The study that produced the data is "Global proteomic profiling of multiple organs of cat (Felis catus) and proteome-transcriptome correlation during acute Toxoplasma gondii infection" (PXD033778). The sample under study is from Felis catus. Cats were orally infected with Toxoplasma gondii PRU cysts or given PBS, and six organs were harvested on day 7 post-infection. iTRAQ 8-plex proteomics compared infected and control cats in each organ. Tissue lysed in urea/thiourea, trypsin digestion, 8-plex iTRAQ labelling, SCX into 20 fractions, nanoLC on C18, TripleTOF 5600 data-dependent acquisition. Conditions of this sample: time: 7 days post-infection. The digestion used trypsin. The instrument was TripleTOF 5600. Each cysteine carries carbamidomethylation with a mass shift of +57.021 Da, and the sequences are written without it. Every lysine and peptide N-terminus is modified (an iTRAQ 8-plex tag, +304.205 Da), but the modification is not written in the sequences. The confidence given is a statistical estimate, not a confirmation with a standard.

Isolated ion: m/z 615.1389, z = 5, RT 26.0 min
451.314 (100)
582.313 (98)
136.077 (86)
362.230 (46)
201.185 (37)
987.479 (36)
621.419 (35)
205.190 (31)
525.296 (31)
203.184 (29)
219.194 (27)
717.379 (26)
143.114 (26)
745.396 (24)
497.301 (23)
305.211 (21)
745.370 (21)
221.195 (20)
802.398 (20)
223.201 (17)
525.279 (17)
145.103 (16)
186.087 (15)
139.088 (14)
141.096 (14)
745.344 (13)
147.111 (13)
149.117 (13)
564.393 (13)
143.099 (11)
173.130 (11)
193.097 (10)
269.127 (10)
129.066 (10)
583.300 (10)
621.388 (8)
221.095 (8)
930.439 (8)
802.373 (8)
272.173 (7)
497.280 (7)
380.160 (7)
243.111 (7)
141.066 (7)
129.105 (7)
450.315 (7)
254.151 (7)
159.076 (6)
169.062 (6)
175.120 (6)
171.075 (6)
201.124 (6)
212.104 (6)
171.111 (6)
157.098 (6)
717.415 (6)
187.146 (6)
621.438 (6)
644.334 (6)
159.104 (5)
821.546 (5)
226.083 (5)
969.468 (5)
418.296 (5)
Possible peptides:
  GYGYGQGAGTLSTDKGESLGIK	0.90
Mass error: -4.0 ppm; Bonds covered: 11 of 21; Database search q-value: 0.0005; Neutral mass: 3070.658 Da; Residues whose order the peaks leave open: A8-E17, S18-L19
Fragment matches: 451.314 (y1); 564.393 (y2); 621.419 (y3); 821.546 (y5); 362.230 (b1); 525.296 (b2); 582.313 (b3); 745.370 (b4); 802.398 (b5); 930.439 (b6); 987.479 (b7); 969.468 (b7-H2O); 497.301 (a2); 717.379 (a4); 129.066 (GA internal); 141.066 (GT-H2O internal); 159.076 (GT internal); 171.111 (LG internal); 186.087 (GQ internal); 136.077 (imm Y); 305.211 (intact tag)